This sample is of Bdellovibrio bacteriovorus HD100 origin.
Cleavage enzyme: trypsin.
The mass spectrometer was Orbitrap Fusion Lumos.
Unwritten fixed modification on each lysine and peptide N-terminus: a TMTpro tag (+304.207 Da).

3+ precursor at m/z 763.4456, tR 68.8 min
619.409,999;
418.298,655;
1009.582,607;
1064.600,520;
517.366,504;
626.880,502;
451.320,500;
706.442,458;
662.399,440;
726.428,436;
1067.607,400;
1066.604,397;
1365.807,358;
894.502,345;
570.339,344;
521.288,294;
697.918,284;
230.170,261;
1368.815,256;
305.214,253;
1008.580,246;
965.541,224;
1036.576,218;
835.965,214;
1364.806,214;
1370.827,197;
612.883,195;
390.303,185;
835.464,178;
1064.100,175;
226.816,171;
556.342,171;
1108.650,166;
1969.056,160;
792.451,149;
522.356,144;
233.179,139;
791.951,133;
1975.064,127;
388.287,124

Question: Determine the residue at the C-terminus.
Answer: Lysine [K].

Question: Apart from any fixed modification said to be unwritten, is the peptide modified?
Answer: No modifications to list.

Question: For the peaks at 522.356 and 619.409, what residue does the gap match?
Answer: Taking the difference yields 97.053, in agreement with proline (P), residue mass 97.053.

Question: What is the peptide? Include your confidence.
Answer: TDKWLAAGMSPAK - 99%

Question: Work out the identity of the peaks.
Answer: 451.320 y1 +K | 522.356 y2 +A | 619.409 y3 +P | 706.442 y4 +S | 894.502 y6 +GM | 965.541 y7 +A | 1036.576 y8 +A | 521.288 b2 +TD | 570.339 b4^2 +KW | 626.880 b5^2 +L | 662.399 b6^2 +A | 697.918 b7^2 +A | 726.428 b8^2 +G | 791.951 b9^2 +M | 835.464 b10^2 +S | 305.214 whole tag | 792.451 b9^2 13C | 835.965 b10^2 13C

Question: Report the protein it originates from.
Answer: ADP-L-glycero-D-manno-heptose-6-epimerase (rfaD, Q6MHK5), residues 288 to 300.

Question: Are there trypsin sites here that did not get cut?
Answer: 1 missed, following K3.

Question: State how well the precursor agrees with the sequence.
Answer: Theoretical m/z 763.4466; mass error -1.3 ppm.

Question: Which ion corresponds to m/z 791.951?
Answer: Peak m/z 791.951 -> b9^2: the first 9 residues (TDKWLAAGM), charge 2+.